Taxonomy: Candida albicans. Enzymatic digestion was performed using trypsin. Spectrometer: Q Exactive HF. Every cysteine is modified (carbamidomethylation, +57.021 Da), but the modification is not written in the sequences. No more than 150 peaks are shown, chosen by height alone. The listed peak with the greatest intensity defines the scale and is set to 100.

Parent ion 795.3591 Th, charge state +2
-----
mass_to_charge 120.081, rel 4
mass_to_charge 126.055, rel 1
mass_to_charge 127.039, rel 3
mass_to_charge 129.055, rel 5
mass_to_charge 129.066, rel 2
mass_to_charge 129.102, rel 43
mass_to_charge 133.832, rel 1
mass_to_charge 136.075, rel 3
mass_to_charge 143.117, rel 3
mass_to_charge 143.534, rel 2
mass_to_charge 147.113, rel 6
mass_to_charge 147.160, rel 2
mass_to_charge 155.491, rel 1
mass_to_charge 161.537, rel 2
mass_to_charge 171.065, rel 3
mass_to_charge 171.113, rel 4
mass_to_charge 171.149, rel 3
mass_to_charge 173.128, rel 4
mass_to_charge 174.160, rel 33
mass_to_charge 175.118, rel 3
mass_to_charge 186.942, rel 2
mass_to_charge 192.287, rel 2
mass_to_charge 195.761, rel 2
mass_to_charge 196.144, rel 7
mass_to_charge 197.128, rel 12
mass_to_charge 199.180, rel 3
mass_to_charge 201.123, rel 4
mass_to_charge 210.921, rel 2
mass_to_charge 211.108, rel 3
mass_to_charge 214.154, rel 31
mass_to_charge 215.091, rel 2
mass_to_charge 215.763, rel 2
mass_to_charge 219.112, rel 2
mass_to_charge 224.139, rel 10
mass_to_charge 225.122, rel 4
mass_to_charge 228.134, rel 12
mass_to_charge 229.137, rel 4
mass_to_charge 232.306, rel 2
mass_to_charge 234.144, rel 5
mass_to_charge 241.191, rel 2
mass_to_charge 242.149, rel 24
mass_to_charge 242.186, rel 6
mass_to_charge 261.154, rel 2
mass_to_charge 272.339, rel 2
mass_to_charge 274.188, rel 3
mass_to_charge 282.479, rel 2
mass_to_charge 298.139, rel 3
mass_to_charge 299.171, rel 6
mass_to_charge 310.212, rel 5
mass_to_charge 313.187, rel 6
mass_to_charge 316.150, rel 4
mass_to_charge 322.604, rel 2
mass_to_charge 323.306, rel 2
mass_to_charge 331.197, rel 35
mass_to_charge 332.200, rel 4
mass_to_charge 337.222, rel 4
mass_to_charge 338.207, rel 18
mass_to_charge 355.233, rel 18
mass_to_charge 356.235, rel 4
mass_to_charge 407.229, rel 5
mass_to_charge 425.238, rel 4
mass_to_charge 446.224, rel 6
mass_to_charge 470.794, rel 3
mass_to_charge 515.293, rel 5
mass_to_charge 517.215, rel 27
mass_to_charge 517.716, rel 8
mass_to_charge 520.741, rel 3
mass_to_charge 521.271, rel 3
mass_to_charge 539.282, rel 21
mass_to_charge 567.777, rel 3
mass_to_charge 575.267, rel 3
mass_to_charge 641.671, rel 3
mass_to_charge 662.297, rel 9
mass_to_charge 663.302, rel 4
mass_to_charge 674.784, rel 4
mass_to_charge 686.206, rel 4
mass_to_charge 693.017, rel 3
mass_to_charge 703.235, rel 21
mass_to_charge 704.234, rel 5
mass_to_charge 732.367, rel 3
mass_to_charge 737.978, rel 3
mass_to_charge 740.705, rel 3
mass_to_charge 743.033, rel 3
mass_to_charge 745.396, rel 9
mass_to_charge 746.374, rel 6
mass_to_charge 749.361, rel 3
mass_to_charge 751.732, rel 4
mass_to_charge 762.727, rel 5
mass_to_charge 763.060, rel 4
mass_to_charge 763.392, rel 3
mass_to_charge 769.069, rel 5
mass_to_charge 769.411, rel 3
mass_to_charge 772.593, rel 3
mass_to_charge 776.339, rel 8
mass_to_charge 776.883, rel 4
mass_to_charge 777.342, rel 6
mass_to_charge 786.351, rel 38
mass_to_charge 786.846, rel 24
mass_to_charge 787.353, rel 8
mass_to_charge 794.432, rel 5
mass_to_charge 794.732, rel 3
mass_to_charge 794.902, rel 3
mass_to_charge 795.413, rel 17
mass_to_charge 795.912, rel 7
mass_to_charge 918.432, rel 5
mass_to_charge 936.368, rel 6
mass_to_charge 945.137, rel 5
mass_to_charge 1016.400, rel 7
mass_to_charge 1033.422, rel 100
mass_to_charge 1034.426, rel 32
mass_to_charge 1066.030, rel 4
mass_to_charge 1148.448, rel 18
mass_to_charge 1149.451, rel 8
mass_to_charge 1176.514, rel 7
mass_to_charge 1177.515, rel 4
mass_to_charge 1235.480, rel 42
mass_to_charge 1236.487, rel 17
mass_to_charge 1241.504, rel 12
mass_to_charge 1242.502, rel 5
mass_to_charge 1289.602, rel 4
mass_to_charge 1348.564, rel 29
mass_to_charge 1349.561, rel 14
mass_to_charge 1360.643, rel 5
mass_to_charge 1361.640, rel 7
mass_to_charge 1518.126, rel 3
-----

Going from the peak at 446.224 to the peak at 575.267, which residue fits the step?
The gap equals 129.043 and corresponds to glutamate (E), which has a residue mass of 129.043.

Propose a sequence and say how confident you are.
* QLLSDPCNSEDPSK, probability 99%

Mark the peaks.
mz,ion
147.113,y1
234.144,y2
331.197,y3
446.224,y4
575.267,y5
662.297,y6
776.339,y7
936.368,y8
1033.422,y9
517.215,y9²⁺
1148.448,y10
1235.480,y11
1348.564,y12
674.784,y12²⁺
242.149,b2
355.233,b3
129.102,y1-H2O
313.187,y3-H2O
1016.400,y9-NH3
224.139,b2-H2O
225.122,b2-NH3
337.222,b3-H2O
338.207,b3-NH3
425.238,b4-NH3
539.282,b5-H2O
1241.504,b11-H2O
214.154,a2
786.351,precursor-H2O²⁺
173.128,int LS-CO
201.123,int LS
298.139,int LSD-H2O
316.150,int LSD
703.235,int PCNSED
332.200,y3 iso1
356.235,b3 iso1
517.716,y9²⁺ iso1
663.302,y6 iso1
704.234,int PCNSED iso1
777.342,y7 iso1
786.846,precursor-H2O²⁺ iso1
787.353,precursor-H2O²⁺ iso2
1034.426,y9 iso1
1149.451,y10 iso1
1236.487,y11 iso1
1242.502,b11-H2O iso1
1349.561,y12 iso1

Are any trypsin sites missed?
Missed cleavages: none.

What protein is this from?
Protein ROT1 (ROT1, Q5ABP8), residues 121 to 134.

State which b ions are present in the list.
b2 and b3.